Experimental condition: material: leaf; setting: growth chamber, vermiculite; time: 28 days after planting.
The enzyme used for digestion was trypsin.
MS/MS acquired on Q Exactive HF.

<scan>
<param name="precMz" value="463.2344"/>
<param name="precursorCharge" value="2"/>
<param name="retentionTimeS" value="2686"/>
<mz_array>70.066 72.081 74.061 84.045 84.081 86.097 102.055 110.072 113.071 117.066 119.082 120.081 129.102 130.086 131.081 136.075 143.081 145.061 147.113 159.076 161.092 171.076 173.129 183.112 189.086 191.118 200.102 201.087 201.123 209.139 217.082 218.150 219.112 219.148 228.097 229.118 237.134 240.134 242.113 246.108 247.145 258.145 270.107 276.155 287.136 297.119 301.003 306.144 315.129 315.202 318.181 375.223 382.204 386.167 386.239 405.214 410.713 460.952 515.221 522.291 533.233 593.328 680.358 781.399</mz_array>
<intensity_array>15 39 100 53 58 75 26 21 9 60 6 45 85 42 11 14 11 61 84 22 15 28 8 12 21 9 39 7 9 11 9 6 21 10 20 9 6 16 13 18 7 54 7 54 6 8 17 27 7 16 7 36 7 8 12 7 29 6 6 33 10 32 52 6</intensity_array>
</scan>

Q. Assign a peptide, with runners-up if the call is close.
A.
1) SGTSAFVEK, firm

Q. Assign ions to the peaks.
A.
72.081 imm V
74.061 imm T
84.045 imm E-H2O
84.081 imm K-NH3
102.055 imm E
117.066 a2
120.081 imm F
129.102 y1-H2O
130.086 y1-NH3
131.081 int(GT-CO)
145.061 b2
147.113 y1
159.076 int(GT)
161.092 int(TS-CO)
171.076 int(TS-H2O)
189.086 int(TS)
191.118 int(AF-CO)
201.123 int(VE-CO)
219.112 int(AF)
219.148 int(FV-CO)
228.097 b3-H2O
229.118 int(VE)
246.108 b3
247.145 int(FV)
258.145 y2-H2O
276.155 y2
306.144 int(SAF)
315.129 b4-H2O
318.181 int(AFV)
375.223 y3
382.204 y7-H2O^2
386.167 b5-H2O
405.214 int(SAFV)
410.713 y8-H2O^2
522.291 y4
533.233 b6-H2O
593.328 y5
680.358 y6

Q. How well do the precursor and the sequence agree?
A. Against the calculated m/z of 463.2349, the error is -1.1 ppm.